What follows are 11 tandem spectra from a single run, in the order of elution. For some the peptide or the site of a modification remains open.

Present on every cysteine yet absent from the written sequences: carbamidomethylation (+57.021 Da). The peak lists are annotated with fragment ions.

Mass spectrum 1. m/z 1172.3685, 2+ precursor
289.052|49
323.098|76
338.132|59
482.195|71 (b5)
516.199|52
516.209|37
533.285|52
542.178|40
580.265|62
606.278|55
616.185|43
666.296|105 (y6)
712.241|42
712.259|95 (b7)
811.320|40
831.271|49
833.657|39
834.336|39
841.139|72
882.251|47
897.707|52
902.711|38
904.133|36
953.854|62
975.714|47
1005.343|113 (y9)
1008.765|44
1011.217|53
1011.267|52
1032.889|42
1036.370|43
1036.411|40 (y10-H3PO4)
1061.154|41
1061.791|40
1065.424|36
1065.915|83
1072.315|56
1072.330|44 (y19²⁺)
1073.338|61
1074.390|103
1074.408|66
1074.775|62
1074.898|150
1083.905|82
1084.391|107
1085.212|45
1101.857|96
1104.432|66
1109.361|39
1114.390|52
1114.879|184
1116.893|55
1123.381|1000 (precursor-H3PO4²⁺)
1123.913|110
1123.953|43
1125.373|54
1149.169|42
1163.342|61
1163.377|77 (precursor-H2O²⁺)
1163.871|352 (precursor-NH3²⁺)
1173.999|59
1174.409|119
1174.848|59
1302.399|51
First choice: AEGHSDDES[Phospho]DSEGS[Phospho]DSESTSR - 40%; or AEGHSDDESDS[Phospho]EGS[Phospho]DSESTSR - 30%; or something else - 30%

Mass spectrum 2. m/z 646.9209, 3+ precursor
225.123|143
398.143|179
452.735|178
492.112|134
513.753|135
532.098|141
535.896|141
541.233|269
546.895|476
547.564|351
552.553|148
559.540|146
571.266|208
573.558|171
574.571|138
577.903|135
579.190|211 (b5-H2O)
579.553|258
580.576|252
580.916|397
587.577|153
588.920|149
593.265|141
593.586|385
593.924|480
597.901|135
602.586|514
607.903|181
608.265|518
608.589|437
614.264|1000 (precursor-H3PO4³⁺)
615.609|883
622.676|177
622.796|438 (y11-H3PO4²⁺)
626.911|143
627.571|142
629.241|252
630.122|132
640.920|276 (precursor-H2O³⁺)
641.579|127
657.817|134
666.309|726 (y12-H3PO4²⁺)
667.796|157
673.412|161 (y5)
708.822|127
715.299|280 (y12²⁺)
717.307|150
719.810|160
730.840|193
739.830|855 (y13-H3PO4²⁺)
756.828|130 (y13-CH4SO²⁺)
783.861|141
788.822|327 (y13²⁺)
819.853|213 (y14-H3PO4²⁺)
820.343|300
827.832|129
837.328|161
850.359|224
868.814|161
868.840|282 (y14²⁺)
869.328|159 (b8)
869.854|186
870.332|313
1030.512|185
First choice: TTCM[Oxidation]SSQGS[Phospho]DDEQIKR - 50%; or TTCM[Oxidation]SS[Phospho]QGSDDEQIKR - 40%; or something else - 10%

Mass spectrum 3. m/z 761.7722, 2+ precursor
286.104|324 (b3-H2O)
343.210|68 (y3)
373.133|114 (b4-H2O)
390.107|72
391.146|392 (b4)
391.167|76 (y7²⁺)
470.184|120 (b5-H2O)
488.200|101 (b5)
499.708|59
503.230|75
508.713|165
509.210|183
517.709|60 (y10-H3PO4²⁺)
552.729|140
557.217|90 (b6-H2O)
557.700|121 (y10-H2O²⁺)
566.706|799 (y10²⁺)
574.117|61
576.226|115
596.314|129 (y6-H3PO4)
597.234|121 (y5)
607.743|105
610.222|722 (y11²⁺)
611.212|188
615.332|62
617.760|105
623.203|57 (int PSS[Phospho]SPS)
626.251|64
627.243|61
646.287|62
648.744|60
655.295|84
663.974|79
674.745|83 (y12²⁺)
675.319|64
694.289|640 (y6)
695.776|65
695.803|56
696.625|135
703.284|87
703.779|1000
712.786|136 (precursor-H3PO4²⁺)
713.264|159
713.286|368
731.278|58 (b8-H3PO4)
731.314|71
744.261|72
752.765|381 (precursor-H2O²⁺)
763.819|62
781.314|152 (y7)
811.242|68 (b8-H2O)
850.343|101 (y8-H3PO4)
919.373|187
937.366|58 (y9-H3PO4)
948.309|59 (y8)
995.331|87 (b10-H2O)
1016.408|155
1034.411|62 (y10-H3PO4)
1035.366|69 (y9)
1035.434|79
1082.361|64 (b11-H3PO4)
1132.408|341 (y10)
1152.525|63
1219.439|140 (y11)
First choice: SSESPSS[Phospho]SPSS[Phospho]PAR - 45%; or SSESPS[Phospho]SSPSS[Phospho]PAR - 15%; or SSESPSSS[Phospho]PSS[Phospho]PAR - 15%; or SSESPSS[Phospho]SPS[Phospho]SPAR - 10%

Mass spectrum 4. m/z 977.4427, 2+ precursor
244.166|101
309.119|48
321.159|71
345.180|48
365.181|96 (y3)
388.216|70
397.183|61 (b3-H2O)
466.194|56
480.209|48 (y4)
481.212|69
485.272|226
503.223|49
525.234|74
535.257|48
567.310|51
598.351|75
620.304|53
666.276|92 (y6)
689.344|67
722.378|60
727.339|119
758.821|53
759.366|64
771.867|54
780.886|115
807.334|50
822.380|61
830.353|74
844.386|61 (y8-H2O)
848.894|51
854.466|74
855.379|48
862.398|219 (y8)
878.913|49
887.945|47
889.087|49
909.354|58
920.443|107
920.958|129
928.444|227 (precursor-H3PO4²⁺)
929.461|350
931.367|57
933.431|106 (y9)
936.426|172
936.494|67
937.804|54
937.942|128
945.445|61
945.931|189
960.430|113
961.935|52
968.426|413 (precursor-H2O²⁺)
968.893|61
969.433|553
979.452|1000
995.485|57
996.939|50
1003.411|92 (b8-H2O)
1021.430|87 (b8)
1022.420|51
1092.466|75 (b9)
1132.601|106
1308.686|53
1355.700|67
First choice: EERS[Phospho]PQTLAPVGEDAM[Oxidation]K - 65%; or EERSPQT[Phospho]LAPVGEDAM[Oxidation]K - 25%

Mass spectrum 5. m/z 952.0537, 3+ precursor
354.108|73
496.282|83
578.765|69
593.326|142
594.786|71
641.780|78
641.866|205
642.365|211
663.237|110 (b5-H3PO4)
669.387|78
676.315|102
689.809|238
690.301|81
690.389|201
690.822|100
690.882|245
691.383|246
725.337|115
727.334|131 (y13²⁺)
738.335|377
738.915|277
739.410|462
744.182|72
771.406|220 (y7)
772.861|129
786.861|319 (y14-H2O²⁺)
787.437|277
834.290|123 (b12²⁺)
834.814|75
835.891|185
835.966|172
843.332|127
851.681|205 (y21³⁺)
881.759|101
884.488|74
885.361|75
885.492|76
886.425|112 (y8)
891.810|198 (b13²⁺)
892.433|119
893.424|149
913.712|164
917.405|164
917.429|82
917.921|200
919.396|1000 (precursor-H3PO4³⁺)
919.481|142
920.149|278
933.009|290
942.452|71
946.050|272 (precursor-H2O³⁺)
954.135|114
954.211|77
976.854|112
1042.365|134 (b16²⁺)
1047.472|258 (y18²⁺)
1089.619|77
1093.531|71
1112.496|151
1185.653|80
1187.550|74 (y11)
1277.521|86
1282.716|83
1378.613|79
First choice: WDS[Phospho]YENFNQHHEDSVDGSLTHTR - 60%; or WDSY[Phospho]ENFNQHHEDSVDGSLTHTR - 25%

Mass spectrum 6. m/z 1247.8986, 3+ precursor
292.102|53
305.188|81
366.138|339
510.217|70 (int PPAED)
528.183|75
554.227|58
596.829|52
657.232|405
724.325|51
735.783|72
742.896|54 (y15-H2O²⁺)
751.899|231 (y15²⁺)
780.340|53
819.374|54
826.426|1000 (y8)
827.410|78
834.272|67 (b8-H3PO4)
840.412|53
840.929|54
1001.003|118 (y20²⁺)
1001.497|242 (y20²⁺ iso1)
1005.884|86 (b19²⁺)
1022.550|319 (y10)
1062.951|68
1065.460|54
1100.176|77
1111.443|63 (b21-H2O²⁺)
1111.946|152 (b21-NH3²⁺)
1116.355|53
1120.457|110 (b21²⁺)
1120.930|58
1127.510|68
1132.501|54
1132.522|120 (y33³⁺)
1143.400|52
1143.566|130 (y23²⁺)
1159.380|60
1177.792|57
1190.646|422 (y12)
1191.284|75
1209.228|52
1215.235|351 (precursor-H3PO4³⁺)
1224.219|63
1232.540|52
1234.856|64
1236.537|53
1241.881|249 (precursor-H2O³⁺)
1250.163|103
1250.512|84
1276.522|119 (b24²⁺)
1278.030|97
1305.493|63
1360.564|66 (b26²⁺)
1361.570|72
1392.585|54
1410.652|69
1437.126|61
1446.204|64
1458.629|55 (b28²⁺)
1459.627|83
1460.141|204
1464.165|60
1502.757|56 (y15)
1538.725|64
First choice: MSQPGS[Phospho]PS[Phospho]PKTPTPSTPGDTQPNTPAPVPPAEDGIK - 20%; or MSQPGS[Phospho]PSPKT[Phospho]PTPSTPGDTQPNTPAPVPPAEDGIK - 5%; or MSQPGSPS[Phospho]PKT[Phospho]PTPSTPGDTQPNTPAPVPPAEDGIK - 5%; or MS[Phospho]QPGSPS[Phospho]PKTPTPSTPGDTQPNTPAPVPPAEDGIK - 5%; or something else - 65%

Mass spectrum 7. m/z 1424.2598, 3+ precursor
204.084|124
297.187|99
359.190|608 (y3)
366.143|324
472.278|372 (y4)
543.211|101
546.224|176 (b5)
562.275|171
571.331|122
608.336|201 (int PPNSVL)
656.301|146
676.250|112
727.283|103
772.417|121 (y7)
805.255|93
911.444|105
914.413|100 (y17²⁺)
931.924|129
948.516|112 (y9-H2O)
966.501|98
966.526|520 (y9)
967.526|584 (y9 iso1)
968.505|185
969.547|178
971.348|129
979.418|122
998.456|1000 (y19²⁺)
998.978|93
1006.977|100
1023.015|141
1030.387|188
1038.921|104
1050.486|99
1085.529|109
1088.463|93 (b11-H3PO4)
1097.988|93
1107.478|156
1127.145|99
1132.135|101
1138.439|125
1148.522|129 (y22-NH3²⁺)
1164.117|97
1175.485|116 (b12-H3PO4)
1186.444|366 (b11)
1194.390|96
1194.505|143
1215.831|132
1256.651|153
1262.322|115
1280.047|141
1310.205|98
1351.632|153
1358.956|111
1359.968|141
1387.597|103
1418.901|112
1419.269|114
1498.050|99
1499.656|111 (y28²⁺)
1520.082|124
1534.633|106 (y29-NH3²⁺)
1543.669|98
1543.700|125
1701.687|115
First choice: APT[Phospho]PVSASS[Phospho]EVSPESQEDSETPAEEDSGSEQPPNSVLPDK - 15%; or APT[Phospho]PVSAS[Phospho]SEVSPESQEDSETPAEEDSGSEQPPNSVLPDK - 15%; or APT[Phospho]PVS[Phospho]ASSEVSPESQEDSETPAEEDSGSEQPPNSVLPDK - 5%; or APTPVS[Phospho]ASS[Phospho]EVSPESQEDSETPAEEDSGSEQPPNSVLPDK - 5%; or something else - 60%

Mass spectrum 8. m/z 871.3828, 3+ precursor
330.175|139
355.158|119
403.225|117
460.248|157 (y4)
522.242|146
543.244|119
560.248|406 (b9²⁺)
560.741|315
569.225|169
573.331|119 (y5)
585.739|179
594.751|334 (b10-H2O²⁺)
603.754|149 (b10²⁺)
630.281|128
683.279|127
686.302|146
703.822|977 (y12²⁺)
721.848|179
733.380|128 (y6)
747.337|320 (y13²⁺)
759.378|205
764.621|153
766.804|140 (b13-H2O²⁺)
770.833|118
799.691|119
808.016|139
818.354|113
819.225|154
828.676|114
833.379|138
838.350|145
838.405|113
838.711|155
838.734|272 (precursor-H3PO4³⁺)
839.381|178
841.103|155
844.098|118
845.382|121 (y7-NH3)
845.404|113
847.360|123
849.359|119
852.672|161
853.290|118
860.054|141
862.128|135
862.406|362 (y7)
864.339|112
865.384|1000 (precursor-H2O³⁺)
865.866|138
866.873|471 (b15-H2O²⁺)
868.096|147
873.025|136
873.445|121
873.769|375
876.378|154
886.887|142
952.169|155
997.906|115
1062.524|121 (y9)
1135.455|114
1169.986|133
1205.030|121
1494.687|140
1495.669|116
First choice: ESRS[Phospho]HESLLSPCSTVECLDLGR - 35%; or ES[Phospho]RSHESLLSPCSTVECLDLGR - 30%; or ESRSHES[Phospho]LLSPCSTVECLDLGR - 20%

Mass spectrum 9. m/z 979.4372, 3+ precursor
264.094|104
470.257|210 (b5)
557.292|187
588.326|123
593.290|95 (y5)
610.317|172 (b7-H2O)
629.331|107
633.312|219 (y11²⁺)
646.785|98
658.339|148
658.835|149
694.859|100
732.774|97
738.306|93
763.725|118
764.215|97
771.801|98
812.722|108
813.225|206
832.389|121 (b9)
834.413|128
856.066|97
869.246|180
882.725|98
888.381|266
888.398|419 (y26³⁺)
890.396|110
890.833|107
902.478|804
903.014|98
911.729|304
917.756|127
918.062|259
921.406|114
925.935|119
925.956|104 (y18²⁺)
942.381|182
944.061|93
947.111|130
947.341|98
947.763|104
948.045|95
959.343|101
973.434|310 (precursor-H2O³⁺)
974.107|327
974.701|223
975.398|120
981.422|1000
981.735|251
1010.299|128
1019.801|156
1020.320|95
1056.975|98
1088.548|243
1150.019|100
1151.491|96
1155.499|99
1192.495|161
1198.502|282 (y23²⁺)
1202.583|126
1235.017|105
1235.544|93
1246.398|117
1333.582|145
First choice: VSSPVASGM[Oxidation]SS[Phospho]PSGGSTVSFSHTLPDFSK - 35%; or VSSPVASGM[Oxidation]S[Phospho]SPSGGSTVSFSHTLPDFSK - 5%; or something else - 60%

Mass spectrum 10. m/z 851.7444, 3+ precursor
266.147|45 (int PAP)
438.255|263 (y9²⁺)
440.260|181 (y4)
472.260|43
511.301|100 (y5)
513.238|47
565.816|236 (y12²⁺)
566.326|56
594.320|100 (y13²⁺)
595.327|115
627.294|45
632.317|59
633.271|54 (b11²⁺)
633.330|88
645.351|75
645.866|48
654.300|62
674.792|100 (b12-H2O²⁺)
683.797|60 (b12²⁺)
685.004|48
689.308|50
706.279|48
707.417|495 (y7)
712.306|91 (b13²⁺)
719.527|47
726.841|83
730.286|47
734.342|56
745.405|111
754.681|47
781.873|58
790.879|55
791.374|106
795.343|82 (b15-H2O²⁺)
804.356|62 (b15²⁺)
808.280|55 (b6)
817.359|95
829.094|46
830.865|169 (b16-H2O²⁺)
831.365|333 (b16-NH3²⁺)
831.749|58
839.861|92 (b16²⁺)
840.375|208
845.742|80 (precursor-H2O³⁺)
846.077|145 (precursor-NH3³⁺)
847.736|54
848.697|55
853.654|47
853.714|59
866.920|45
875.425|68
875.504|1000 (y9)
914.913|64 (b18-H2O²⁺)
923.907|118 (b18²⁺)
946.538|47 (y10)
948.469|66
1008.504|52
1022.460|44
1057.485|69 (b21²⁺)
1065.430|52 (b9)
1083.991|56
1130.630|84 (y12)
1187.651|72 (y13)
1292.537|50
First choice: SKSFDY[Phospho]GSLSLTGPSAPAPVAPPAR - 40%; or S[Phospho]KSFDYGSLSLTGPSAPAPVAPPAR - 25%; or SKS[Phospho]FDYGSLSLTGPSAPAPVAPPAR - 15%; or something else - 20%

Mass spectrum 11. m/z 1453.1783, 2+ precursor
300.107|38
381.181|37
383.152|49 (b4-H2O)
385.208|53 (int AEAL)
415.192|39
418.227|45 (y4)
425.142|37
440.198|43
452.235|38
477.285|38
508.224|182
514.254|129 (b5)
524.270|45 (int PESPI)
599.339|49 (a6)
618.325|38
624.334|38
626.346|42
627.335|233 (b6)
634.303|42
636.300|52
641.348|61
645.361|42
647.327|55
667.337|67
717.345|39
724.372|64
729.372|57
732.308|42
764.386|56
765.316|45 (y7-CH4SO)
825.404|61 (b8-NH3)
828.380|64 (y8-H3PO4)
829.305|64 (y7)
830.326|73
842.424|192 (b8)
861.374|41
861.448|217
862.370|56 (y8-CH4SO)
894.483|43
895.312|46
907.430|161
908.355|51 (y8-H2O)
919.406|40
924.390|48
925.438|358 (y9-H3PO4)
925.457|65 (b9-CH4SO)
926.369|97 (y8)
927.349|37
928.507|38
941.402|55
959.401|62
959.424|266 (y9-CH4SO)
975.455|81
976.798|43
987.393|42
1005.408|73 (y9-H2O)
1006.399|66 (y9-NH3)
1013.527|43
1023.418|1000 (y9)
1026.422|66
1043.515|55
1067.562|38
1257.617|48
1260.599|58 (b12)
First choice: EAEALLQSM[Oxidation]GLTPESPIVPPPM[Oxidation]S[Phospho]PSSK - 85%; or something else - 15%

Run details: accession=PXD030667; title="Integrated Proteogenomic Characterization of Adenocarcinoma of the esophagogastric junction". Taxonomy: Homo sapiens. Proteogenomic study of adenocarcinoma of the esophagogastric junction (AEG), profiling the proteome and phosphoproteome of tumor tissues and paired normal adjacent tissues from 103 untreated patients. Tumor versus normal differences and proteomic subtypes of tumors were examined. Cleaved with trypsin. The mass spectrometer used for acquisition was autoflex.